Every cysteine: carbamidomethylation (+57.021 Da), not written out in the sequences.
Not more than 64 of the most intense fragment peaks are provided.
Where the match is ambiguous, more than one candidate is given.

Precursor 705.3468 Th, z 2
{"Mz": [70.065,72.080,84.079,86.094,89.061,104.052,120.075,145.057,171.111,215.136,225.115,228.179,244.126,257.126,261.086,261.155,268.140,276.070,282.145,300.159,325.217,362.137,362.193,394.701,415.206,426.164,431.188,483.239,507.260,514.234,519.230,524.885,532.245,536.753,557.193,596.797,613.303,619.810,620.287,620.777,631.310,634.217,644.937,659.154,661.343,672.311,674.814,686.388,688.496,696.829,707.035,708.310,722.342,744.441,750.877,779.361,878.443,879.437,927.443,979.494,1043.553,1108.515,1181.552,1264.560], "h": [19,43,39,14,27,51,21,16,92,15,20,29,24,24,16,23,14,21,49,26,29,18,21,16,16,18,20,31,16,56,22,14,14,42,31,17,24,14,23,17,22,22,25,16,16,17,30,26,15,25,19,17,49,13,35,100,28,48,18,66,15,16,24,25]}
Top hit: AVMETVGSCLTNK
Posterior probability: 99%
Modifications: only the fixed ones; Formula: C57H100N16O21S2; Theoretical neutral mass: 1408.6690 Da; Explained intensity: 43%; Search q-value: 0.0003; Precursor neutral mass: 1408.679 Da; Stretches of unproven order: A1-V2, S8-T11, N12-K13
Peak identities: 779.361 y7 | 171.111 b2 | 979.494 y9 | 514.234 b5-H2O | 104.052 M immonium | 722.342 y6 | 72.080 V immonium | 84.079 K-NH3 immonium | 878.443 y8 | 696.829 p-NH3++ | 244.126 y2-NH3 | 613.303 b6-H2O | 620.287 y11++ | 261.155 y2 | 631.310 b6 | 431.188 b4 | 362.137 internal-MET | 1108.515 y10 | 86.094 L/I immonium | 532.245 b5

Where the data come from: The sample originates from Morus alba. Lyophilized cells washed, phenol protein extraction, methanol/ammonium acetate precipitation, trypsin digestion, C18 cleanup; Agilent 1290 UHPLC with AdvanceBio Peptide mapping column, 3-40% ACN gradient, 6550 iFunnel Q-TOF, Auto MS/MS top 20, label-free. The sample: material: suspension culture cells; extract: total protein, phenol extraction, tryptic digest. enzyme=trypsin. Fragmentation by CID; spectra measured on 6550 iFunnel Q-TOF LC/MS.